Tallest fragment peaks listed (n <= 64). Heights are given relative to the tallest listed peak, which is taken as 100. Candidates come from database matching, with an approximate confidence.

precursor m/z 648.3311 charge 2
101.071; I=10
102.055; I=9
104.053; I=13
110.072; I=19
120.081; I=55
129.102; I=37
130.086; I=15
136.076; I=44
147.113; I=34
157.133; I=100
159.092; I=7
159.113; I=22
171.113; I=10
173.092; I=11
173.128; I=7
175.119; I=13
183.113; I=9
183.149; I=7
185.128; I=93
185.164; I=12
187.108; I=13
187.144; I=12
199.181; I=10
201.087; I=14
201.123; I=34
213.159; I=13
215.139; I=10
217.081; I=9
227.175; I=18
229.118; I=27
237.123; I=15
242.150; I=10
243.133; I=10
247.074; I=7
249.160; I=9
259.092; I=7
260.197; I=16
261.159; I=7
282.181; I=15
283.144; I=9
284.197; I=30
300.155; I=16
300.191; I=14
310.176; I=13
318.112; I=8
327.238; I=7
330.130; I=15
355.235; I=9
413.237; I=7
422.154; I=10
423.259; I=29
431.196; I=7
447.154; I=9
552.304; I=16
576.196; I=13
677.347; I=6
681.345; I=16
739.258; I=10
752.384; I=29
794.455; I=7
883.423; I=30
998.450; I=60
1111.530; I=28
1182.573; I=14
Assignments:
147.11 y1
260.20 y2
423.26 y3
552.30 y4
681.35 y5
752.38 y6
883.42 y7
998.45 y8
1111.53 y9
1182.57 y10
185.13 b2
413.24 b4
129.10 y1-H2O
130.09 y1-NH3
157.13 a2
173.09 internal AE-CO
201.09 internal AE
201.12 internal ID-CO
229.12 internal ID
247.07 internal DM
259.09 internal EE
300.16 internal AID
318.11 internal DMA
330.13 internal AEE
422.15 internal EEY
431.20 internal AIDM
447.15 internal DMAE
102.06 Imm-E
104.05 Imm-M
136.08 Imm-Y
Ranking:
* LAIDMAEEYLK 99%
Modifications: none
Elemental formula: C58H94N12O19S
Theoretical neutral mass: 1294.6479 Da
Error: -0.2 ppm
Explained intensity: 63%
Cleavages seen: 10 of 10
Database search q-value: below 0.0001
Neutral mass: 1294.648 Da
Order taken from the database: none

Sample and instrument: The sample is from Drosophila melanogaster. Cleavage enzyme: trypsin. Mass spectrometer: Q Exactive. Fragmentation method: HCD.